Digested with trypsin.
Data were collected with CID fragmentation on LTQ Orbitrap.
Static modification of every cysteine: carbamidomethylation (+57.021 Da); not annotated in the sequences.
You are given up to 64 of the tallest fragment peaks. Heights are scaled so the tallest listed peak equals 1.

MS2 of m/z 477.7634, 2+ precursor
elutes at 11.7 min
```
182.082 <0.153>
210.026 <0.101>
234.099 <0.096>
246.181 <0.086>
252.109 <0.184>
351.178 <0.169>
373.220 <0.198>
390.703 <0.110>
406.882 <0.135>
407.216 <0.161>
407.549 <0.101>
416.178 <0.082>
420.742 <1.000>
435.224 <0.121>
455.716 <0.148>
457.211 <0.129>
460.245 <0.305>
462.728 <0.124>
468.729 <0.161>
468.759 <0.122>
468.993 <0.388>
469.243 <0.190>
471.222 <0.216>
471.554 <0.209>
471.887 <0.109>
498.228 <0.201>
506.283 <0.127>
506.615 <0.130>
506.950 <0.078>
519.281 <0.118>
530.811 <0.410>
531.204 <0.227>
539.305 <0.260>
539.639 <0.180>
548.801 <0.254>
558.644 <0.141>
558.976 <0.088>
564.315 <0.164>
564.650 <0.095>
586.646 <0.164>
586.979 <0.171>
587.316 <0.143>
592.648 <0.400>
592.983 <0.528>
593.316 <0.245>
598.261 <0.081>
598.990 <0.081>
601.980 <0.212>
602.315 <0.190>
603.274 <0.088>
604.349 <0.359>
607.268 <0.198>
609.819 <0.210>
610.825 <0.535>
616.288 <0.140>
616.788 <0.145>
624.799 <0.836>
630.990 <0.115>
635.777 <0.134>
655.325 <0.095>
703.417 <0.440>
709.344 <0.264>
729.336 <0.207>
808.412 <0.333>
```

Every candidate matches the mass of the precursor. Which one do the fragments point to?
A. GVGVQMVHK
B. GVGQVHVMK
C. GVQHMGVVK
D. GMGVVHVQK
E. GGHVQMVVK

Chosen: E (GGHVQMVVK). Per candidate, the matched b and y ions number 1 for A, 1 for B, 3 for C, 1 for D and 8 for E.

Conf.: high, 99%
What each peak is: [(420.742, "y7^2"), (703.417, "y6"), (604.349, "y5"), (808.412, "b8"), (709.344, "b7"), (252.109, "b3"), (351.178, "b4"), (468.759, "precursor-H2O^2"), (234.099, "b3-H2O"), (246.181, "y2")]